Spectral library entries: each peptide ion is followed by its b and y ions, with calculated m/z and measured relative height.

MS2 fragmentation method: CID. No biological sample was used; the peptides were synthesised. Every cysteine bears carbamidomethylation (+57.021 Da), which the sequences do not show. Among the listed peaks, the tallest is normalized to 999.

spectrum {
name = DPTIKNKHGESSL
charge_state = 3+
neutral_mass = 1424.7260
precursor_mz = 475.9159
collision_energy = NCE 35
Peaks
132.102, 1 [y1]
213.087, 102 [b2]
219.134, 57 [y2]
278.160, 6 [b5^2]
306.166, 26 [y3]
314.135, 53 [b3]
315.148, 9 [y6^2]
335.182, 1 [b6^2]
379.196, 7 [y7^2]
399.229, 308 [b7^2]
427.219, 47 [b4]
435.209, 25 [y4]
436.217, 28 [y8^2]
467.759, 26 [b8^2]
492.230, 26 [y5]
496.270, 18 [b9^2]
500.265, 104 [y9^2]
555.314, 9 [b5]
556.807, 185 [y10^2]
560.791, 111 [b10^2]
604.307, 183 [b11^2]
607.330, 415 [y11^2]
647.823, 999 [b12^2]
655.857, 65 [y12^2]
669.357, 19 [b6]
757.384, 1 [y7]
797.452, 11 [b7]
871.427, 8 [y8]
934.510, 1 [b8]
999.522, 4 [y9]
1112.606, 1 [y10]
1120.575, 1 [b10]
1207.607, 1 [b11]
}

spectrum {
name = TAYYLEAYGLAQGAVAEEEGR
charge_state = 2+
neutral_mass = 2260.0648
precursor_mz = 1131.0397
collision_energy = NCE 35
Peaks
336.155, 9 [b3]
361.183, 59 [y3]
490.226, 193 [y4]
499.219, 30 [b4]
523.249, 5 [y10^2]
612.303, 44 [b5]
615.310, 10 [y12^2]
619.268, 201 [y5]
690.305, 797 [y6]
725.352, 8 [y14^2]
741.345, 64 [b6]
789.374, 457 [y7]
812.383, 153 [b7]
825.392, 14 [y16^2]
860.411, 231 [y8]
917.432, 999 [y9]
963.466, 48 [y18^2]
975.446, 292 [b8]
1032.467, 193 [b9]
1044.997, 69 [y19^2]
1045.491, 733 [y10]
1080.516, 36 [y20^2]
1116.528, 856 [y11]
1145.551, 216 [b10]
1216.589, 423 [b11]
1229.612, 274 [y12]
1286.634, 926 [y13]
1344.647, 291 [b12]
1401.668, 173 [b13]
1449.697, 361 [y14]
1472.706, 230 [b14]
1520.734, 191 [y15]
1571.774, 430 [b15]
1642.811, 155 [b16]
1649.777, 107 [y16]
1762.861, 47 [y17]
1771.854, 116 [b17]
1900.896, 39 [b18]
1925.924, 3 [y18]
}

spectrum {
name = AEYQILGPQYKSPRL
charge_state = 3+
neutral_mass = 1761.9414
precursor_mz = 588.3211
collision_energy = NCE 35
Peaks
201.087, 63 [b2]
288.203, 1 [y2]
300.695, 7 [y5^2]
364.150, 47 [b3]
382.227, 10 [y6^2]
385.256, 4 [y3]
446.256, 3 [y7^2]
472.288, 26 [y4]
492.209, 59 [b4]
494.782, 180 [y8^2]
523.293, 999 [y9^2]
579.835, 530 [y10^2]
600.383, 2 [y5]
605.293, 171 [b5]
636.377, 354 [y11^2]
689.854, 3 [b12^2]
700.406, 390 [y12^2]
718.377, 330 [b6]
738.380, 1 [b13^2]
763.446, 3 [y6]
775.398, 64 [b7]
781.938, 905 [y13^2]
816.431, 1 [b14^2]
846.459, 14 [y14^2]
872.451, 1 [b8]
891.505, 1 [y7]
988.557, 1 [y8]
1000.510, 3 [b9]
1045.579, 5 [y9]
1158.663, 1 [y10]
1163.573, 3 [b10]
}

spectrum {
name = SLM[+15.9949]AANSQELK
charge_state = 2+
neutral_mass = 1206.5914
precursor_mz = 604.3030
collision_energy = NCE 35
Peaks
201.123, 18 [b2]
260.197, 45 [y2]
348.159, 68 [b3]
389.239, 49 [y3]
395.209, 2 [y7^2]
419.196, 72 [b4]
490.233, 116 [b5]
504.245, 999 [y9^2]
517.298, 50 [y4]
560.787, 31 [y10^2]
604.276, 1 [b6]
604.330, 1 [y5]
691.308, 29 [b7]
718.373, 310 [y6]
789.410, 239 [y7]
819.367, 25 [b8]
860.447, 404 [y8]
948.409, 45 [b9]
1007.483, 139 [y9]
1061.493, 86 [b10]
1120.567, 1 [y10]
}

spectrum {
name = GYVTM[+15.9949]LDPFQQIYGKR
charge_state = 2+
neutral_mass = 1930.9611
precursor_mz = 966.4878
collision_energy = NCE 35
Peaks
303.214, 2 [y2]
320.160, 4 [b3]
360.235, 17 [y3]
421.208, 12 [b4]
520.288, 2 [y8^2]
523.299, 53 [y4]
568.244, 48 [b5]
568.814, 48 [y9^2]
626.328, 5 [y10^2]
636.383, 34 [y5]
681.328, 33 [b6]
682.870, 16 [y11^2]
756.387, 28 [y12^2]
764.441, 41 [y6]
796.355, 147 [b7]
806.911, 76 [y13^2]
856.445, 32 [y14^2]
879.432, 7 [b15^2]
892.500, 46 [y7]
893.407, 11 [b8]
937.977, 25 [y15^2]
1039.568, 14 [y8]
1040.476, 18 [b9]
1136.621, 999 [y9]
1168.534, 15 [b10]
1251.648, 182 [y10]
1296.593, 12 [b11]
1364.732, 72 [y11]
1409.677, 26 [b12]
1511.767, 18 [y12]
1572.740, 17 [b13]
1612.815, 16 [y13]
1629.762, 5 [b14]
1711.884, 2 [y14]
1757.857, 19 [b15]
}

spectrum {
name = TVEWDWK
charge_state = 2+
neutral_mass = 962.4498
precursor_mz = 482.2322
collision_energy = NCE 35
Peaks
147.113, 4 [y1]
201.123, 255 [b2]
330.166, 52 [b3]
333.192, 138 [y2]
382.174, 9 [y5^2]
431.708, 20 [y6^2]
448.219, 24 [y3]
516.245, 12 [b4]
631.272, 102 [b5]
634.298, 126 [y4]
763.341, 999 [y5]
817.352, 8 [b6]
862.409, 10 [y6]
}

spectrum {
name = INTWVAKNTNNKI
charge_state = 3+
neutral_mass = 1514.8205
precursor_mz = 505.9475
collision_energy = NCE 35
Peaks
228.134, 107 [b2]
260.197, 7 [y2]
295.169, 5 [y5^2]
329.182, 34 [b3]
352.190, 22 [y6^2]
374.240, 14 [y3]
407.235, 13 [b7^2]
416.238, 43 [y7^2]
451.756, 111 [y8^2]
464.256, 7 [b8^2]
488.283, 183 [y4]
501.291, 17 [y9^2]
515.261, 8 [b4]
589.330, 15 [y5]
594.330, 153 [y10^2]
614.330, 28 [b5]
628.823, 10 [b11^2]
644.854, 999 [y11^2]
685.367, 32 [b6]
692.870, 439 [b12^2]
701.875, 462 [y12^2]
703.373, 117 [y6]
813.462, 6 [b7]
831.468, 6 [y7]
902.505, 1 [y8]
927.505, 1 [b8]
1001.574, 2 [y9]
1028.552, 1 [b9]
1187.653, 1 [y10]
1256.638, 1 [b11]
}

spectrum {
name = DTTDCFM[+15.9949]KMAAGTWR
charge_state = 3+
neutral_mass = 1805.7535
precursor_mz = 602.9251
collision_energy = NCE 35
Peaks
175.119, 17 [y1]
181.103, 4 [y2^2]
217.082, 40 [b2]
231.627, 11 [y3^2]
260.137, 14 [y4^2]
295.656, 26 [y5^2]
318.130, 25 [b3]
331.174, 22 [y6^2]
361.198, 58 [y2]
433.157, 37 [b4]
460.742, 59 [y8^2]
462.246, 135 [y3]
508.197, 175 [b8^2]
519.267, 935 [y4]
573.717, 346 [b9^2]
590.305, 850 [y5]
607.794, 8 [y10^2]
609.235, 237 [b10^2]
644.754, 999 [b11^2]
661.342, 201 [y6]
673.265, 144 [b12^2]
687.809, 65 [y11^2]
723.789, 73 [b13^2]
740.256, 74 [b6]
745.323, 118 [y12^2]
792.382, 50 [y7]
795.847, 375 [y13^2]
816.828, 57 [b14^2]
846.371, 56 [y14^2]
887.291, 61 [b7]
920.477, 40 [y8]
1015.386, 31 [b8]
1146.426, 10 [b9]
1214.581, 4 [y10]
1217.464, 14 [b10]
1288.501, 5 [b11]
1345.522, 6 [b12]
}